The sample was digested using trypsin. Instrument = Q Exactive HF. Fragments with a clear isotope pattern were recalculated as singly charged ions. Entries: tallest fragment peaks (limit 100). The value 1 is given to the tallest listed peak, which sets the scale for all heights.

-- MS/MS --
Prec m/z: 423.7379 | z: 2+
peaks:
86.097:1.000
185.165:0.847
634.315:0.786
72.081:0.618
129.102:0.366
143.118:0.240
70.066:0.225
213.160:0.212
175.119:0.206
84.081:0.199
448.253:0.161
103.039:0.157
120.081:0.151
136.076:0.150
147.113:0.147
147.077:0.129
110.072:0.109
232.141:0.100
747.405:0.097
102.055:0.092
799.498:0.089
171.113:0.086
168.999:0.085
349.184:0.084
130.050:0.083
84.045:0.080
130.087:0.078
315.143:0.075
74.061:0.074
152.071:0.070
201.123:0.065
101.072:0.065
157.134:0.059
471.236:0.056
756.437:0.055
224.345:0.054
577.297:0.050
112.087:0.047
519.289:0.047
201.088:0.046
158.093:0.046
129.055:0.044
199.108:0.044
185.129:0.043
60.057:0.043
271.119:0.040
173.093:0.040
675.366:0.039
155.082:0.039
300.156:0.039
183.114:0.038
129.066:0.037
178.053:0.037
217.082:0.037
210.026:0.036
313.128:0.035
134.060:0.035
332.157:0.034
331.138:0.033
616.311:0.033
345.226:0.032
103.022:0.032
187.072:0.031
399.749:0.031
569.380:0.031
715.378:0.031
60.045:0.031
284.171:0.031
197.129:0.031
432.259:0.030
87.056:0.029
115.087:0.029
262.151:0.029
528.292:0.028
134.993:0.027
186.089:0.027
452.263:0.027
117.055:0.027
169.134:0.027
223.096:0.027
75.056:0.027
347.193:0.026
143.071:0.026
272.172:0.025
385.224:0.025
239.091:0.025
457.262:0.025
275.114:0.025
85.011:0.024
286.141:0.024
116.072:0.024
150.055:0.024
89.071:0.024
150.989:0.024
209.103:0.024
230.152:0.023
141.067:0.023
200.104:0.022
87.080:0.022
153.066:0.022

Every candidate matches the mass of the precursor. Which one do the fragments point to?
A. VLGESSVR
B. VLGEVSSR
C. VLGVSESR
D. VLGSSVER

(B)

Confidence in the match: 99%
Annotated peaks:
imm S 60.045
imm V 72.081
imm E-H2O 84.045
imm L/I 86.097
imm E 102.055
imm R-NH3 112.087
internal LG-CO 143.118
y1-NH3 158.093
internal LG 171.113
y1 175.119
a2 185.165
internal GE 187.072
b2 213.160
y2 262.151
internal GEV 286.141
internal LGE 300.156
y3-NH3 332.157
y3 349.184
y4 448.253
y5 577.297
y6-H2O 616.311
y6 634.315
y7 747.405